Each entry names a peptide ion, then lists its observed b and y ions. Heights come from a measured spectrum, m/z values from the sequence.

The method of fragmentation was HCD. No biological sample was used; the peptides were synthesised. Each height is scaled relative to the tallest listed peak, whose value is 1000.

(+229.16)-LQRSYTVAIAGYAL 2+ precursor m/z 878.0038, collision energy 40
[132.102, 140] <y1>,[203.139, 160] <y2>,
[343.254, 120] <b1>,[471.313, 50] <b2>,
[539.316, 500] <b7(2+)>,[574.835, 1000] <b8(2+)>,
[627.414, 40] <b3>,[631.377, 350] <b9(2+)>,
[666.896, 210] <b10(2+)>,[695.406, 180] <b11(2+)>,
[878.498, 100] <y9>,[978.557, 60] <b6>,
[1077.625, 110] <b7>,[1148.662, 230] <b8>,
[1261.747, 50] <b9>,[1332.784, 30] <b10>,
[1389.805, 80] <b11>

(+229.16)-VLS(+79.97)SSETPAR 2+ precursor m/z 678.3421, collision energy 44
[175.119, 1000] <y1>,[246.156, 40] <y2>,
[329.239, 770] <b1>,[343.209, 380] <y3>,
[442.323, 230] <b2>,[444.257, 400] <y4>,
[573.299, 40] <y5>,[660.331, 50] <y6>,
[747.363, 50] <y7>,[1181.565, 20] <b9>

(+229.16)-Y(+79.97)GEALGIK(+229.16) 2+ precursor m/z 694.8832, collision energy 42
[376.276, 1000] <y1>,[473.200, 370] <b1>,
[489.360, 270] <y2>,[530.221, 170] <b2>,
[546.381, 730] <y3>,[659.264, 720] <b3>,
[659.465, 300] <y4>,[730.301, 690] <b4>,
[730.502, 230] <y5>,[843.385, 410] <b5>,
[900.407, 550] <b6>,[916.567, 220] <y7>,
[1013.491, 180] <b7>

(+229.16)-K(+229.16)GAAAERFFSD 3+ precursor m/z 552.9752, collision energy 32
[134.045, 219] <y1>,[221.077, 812] <y2>,
[294.218, 562] <b1(2+)>,[322.728, 188] <b2(2+)>,
[358.247, 719] <b3(2+)>,[368.145, 94] <y3>,
[393.766, 562] <b4(2+)>,[429.284, 594] <b5(2+)>,
[493.805, 1000] <b6(2+)>,[571.856, 125] <b7(2+)>,
[671.315, 312] <y5>,[718.924, 94] <b9(2+)>,
[871.394, 156] <y7>,[942.432, 281] <y8>,
[1013.469, 94] <y9>,[1070.490, 344] <y10>

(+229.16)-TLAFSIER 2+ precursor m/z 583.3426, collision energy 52
[175.119, 1000] <y1>,[304.162, 90] <y2>,
[331.218, 610] <b1>,[417.246, 50] <y3>,
[444.302, 590] <b2>,[504.278, 40] <y4>,
[515.339, 800] <b3>,[651.346, 20] <y5>,
[662.407, 200] <b4>,[722.383, 20] <y6>,
[749.440, 60] <b5>,[835.467, 20] <y7>

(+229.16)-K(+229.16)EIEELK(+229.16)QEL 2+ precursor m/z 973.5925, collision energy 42
[132.102, 50] <y1>,[544.324, 200] <b5(2+)>,
[587.428, 870] <b1>,[600.866, 40] <b6(2+)>,
[716.471, 1000] <b2>,[746.461, 440] <y4>,
[779.495, 390] <b7(2+)>,[829.555, 470] <b3>,
[843.524, 200] <b8(2+)>,[859.545, 290] <y5>,
[908.045, 110] <b9(2+)>,[958.597, 570] <b4>,
[988.588, 150] <y6>,[1087.640, 820] <b5>,
[1117.630, 140] <y7>,[1200.724, 400] <b6>,
[1230.714, 100] <y8>,[1359.757, 60] <y9>